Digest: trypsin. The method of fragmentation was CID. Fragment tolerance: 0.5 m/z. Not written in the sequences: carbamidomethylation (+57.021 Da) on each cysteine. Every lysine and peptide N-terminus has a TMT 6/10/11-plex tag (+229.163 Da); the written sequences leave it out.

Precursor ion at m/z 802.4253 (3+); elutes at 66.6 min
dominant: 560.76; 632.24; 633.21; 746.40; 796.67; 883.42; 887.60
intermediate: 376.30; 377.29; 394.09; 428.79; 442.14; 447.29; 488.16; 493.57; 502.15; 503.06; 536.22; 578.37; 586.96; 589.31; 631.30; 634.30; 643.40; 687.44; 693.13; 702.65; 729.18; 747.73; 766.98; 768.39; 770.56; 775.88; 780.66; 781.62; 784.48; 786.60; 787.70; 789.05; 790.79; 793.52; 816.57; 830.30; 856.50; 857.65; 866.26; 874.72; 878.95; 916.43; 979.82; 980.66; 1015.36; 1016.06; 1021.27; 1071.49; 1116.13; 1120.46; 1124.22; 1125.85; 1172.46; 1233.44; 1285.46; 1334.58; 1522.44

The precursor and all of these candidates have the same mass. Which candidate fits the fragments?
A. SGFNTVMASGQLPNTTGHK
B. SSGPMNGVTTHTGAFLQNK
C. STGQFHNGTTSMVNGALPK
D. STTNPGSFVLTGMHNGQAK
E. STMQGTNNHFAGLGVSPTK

STTNPGSFVLTGMHNGQAK (D).

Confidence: 99%
Peak identities:
376.30,y1
447.29,y2
632.24,y4
746.40,y5
883.42,y6
442.14,y6²⁺
1071.49,y8
536.22,y8²⁺
1172.46,y9
586.96,y9²⁺
1285.46,y10
643.40,y10²⁺
693.13,y11²⁺
1021.27,b8
1120.46,b9
560.76,b9²⁺
1233.44,b10
1334.58,b11
830.30,b14²⁺
887.60,b15²⁺
979.82,b17²⁺
1015.36,b18²⁺
866.26,y6-NH3
687.44,b12-H2O²⁺
796.67,prec-H2O³⁺